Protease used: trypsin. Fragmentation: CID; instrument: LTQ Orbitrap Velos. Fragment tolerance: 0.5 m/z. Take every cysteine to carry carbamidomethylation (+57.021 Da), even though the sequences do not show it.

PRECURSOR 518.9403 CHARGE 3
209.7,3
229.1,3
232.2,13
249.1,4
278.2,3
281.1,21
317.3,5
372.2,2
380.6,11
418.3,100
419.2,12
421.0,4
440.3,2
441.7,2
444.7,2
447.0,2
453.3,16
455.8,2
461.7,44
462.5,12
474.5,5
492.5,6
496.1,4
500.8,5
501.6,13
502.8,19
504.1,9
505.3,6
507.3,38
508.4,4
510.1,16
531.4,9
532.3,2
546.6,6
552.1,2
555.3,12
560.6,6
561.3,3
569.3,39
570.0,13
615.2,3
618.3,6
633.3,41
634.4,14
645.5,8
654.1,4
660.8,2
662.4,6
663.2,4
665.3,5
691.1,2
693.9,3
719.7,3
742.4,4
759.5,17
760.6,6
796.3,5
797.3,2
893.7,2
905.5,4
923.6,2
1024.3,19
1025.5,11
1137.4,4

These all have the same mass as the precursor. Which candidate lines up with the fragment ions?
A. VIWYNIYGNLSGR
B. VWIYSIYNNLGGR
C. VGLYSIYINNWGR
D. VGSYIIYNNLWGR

Answer D: VGSYIIYNNLWGR.

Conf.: 99%
Assignments:
232.2  y2
317.3  b6^2
380.6  y6^2
418.3  y3
419.2  y3 13C
455.8  b8^2
461.7  y7^2
504.1  b9-H2O^2
531.4  y4
532.3  y4 13C
569.3  b10^2
633.3  b6
634.4  b6 13C
645.5  y5
662.4  b11^2
759.5  y6
760.6  y6 13C
1024.3  b9
1025.5  b9 13C